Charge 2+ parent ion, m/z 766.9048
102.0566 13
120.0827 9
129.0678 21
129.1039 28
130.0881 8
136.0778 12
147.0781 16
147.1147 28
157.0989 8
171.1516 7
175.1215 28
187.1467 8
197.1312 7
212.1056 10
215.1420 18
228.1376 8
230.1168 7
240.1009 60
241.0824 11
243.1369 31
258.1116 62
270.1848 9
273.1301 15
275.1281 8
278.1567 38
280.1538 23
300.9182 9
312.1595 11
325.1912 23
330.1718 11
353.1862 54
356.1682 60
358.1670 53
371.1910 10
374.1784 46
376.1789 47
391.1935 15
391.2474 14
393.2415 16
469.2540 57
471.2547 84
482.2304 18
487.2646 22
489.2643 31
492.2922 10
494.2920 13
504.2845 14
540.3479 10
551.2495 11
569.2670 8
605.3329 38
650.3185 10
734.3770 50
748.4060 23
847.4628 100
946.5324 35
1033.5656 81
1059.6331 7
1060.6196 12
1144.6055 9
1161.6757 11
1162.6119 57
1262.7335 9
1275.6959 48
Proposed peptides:
1. EQLESVLETLTDR - 0.99
Bond coverage: 9 of 12 | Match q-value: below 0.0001 | Protein's organism: Leuconostoc gelidum | Order not shown by the fragments: E1-Q2, L10-D12
Identified fragments:
m/z 102.0566: a1
m/z 175.1215: y1
m/z 187.1467: TL-CO internal
m/z 197.1312: TL-H2O internal
m/z 215.1420: TL internal
m/z 230.1168: a2
m/z 240.1009: b2-H2O
m/z 241.0824: b2-NH3
m/z 243.1369: LE internal
m/z 258.1116: b2
m/z 312.1595: LES-H2O internal
m/z 330.1718: LES internal
m/z 353.1862: b3-H2O
m/z 482.2304: b4-H2O
m/z 504.2845: y4
m/z 569.2670: b5-H2O
m/z 605.3329: y5
m/z 734.3770: y6
m/z 847.4628: y7
m/z 946.5324: y8
m/z 1033.5656: y9
m/z 1144.6055: y10-H2O
m/z 1162.6119: y10
m/z 1275.6959: y11

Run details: Sample details: material: bacterial cells; medium: meat simulation medium; time: exponential growth phase. The digest was prepared with trypsin. The instrument was Q Exactive HF-X, and the fragmentation method was HCD.